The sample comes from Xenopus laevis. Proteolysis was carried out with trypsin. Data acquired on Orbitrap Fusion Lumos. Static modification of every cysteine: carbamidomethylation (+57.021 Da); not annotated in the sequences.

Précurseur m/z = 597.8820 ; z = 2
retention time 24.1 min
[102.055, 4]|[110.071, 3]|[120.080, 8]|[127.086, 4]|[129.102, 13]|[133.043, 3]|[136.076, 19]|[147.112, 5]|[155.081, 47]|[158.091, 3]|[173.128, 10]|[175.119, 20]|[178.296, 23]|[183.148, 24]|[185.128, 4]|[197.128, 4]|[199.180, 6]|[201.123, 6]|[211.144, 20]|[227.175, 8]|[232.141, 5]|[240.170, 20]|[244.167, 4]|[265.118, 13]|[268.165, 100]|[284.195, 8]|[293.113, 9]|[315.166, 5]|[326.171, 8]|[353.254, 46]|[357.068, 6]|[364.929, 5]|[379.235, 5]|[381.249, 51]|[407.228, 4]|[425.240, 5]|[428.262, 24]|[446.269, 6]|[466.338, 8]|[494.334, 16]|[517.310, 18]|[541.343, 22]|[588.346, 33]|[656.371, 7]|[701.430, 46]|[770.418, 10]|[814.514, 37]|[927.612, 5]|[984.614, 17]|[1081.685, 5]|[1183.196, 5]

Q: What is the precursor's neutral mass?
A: The calculation (m/z − 1.00728) × 2 returns 1193.749 Da.

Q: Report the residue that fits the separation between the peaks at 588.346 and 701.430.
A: Delta = 113.084; match: leucine or isoleucine (L/I) (residue mass 113.084).

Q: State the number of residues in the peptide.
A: 12 residues long.

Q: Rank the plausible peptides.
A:
* IPGIIIAATAVR	99%

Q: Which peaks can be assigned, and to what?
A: 268.165 -> b3, 381.249 -> b4, 155.081 -> internal PG, 353.254 -> a4, 701.430 -> y7, 814.514 -> y8, 588.346 -> y6, 428.262 -> y4-18, 183.148 -> a2, 541.343 -> y11^2, 240.170 -> a3, 211.144 -> b2, 175.119 -> y1, 517.310 -> y5, 984.614 -> y10, 494.334 -> b5, 466.338 -> a5, 284.195 -> internal GII, 227.175 -> internal II, 446.269 -> y4, 199.180 -> internal II-28, 315.166 -> internal AATA, 127.086 -> internal PG-28, 185.128 -> internal IA, 158.091 -> y1-17

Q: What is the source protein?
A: DNA replication licensing factor mcm5-A (mcm5-a, P55862), residues 152 to 163; number of other genes with the same peptide: 1.

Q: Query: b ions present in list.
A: b2, b3, b4 and b5.

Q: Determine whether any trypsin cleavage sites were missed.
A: No missed sites.

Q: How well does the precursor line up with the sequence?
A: Against the calculated m/z of 597.8821, the error is -0.1 ppm.